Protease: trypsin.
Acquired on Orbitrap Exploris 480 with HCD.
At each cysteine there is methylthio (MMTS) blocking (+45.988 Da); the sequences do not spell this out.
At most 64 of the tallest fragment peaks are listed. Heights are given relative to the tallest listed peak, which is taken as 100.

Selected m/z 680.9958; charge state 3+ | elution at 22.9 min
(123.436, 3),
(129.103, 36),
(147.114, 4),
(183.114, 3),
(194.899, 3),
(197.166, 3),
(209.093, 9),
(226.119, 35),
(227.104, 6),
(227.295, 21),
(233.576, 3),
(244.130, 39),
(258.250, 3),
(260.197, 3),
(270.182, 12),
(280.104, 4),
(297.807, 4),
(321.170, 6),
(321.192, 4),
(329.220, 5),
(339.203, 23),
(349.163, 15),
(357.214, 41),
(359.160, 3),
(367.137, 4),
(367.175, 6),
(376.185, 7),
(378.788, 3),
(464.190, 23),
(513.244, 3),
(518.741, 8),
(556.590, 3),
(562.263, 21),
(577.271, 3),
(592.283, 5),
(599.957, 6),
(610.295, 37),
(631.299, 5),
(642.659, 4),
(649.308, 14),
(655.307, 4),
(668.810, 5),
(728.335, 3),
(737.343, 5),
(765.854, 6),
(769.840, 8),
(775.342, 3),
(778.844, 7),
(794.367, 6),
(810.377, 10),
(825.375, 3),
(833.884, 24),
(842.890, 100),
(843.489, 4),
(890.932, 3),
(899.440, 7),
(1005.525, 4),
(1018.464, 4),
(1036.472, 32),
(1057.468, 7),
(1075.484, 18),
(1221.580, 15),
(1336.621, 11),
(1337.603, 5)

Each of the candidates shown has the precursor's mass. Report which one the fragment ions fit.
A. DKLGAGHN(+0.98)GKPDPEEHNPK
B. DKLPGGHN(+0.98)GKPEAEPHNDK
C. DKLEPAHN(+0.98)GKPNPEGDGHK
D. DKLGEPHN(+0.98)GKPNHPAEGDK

Selected: B, DKLPGGHN(+0.98)GKPEAEPHNDK. A count of matched b and y ions gives 7 for A, 18 for B, 6 for C and 5 for D.

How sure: 0.98
Labelled peaks: 129.103 y1-H2O, 147.114 y1, 226.119 b2-H2O, 227.104 b2-NH3, 244.130 b2, 329.220 a3, 339.203 b3-H2O, 349.163 int(PHN), 357.214 b3, 359.160 y3-NH3, 367.137 int(HND), 376.185 y3, 464.190 int(PHND), 513.244 y4, 518.741 y9^2+, 562.263 y16^3+, 592.283 y5-H2O, 599.957 y17^3+, 610.295 y5, 642.659 y18^3+, 668.810 y12^2+, 728.335 y13-H2O^2+, 737.343 y13^2+, 765.854 y14^2+, 794.367 y15^2+, 810.377 y7, 833.884 y16-H2O^2+, 842.890 y16^2+, 899.440 y17^2+, 1005.525 b10, 1018.464 y9-H2O, 1036.472 y9, 1221.580 y11, 1336.621 y12